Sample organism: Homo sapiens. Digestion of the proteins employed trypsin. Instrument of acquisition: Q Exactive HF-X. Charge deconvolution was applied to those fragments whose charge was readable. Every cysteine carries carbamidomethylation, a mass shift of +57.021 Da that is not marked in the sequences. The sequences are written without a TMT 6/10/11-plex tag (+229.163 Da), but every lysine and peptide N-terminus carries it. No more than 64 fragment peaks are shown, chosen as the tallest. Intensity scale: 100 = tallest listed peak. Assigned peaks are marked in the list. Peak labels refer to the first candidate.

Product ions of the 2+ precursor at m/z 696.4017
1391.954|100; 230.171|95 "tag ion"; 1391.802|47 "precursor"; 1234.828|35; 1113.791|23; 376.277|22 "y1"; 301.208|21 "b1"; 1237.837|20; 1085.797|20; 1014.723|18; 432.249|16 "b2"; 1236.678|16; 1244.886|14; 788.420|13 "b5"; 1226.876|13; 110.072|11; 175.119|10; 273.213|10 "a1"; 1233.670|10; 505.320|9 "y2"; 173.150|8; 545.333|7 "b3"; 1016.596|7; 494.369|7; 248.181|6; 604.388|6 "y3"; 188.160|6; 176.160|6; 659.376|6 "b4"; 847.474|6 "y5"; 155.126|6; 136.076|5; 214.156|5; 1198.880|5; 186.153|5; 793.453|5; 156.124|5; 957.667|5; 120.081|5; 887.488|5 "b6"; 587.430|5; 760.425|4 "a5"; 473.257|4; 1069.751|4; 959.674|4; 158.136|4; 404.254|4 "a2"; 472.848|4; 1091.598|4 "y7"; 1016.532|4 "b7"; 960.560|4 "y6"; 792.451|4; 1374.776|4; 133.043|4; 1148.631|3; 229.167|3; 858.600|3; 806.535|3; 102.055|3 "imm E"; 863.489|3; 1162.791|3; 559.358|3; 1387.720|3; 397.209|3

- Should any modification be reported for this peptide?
  Nope.

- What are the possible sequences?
  AMLNEVEK
Match confidence: 99%

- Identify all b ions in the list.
  b1, b2, b3, b4, b5, b6 and b7.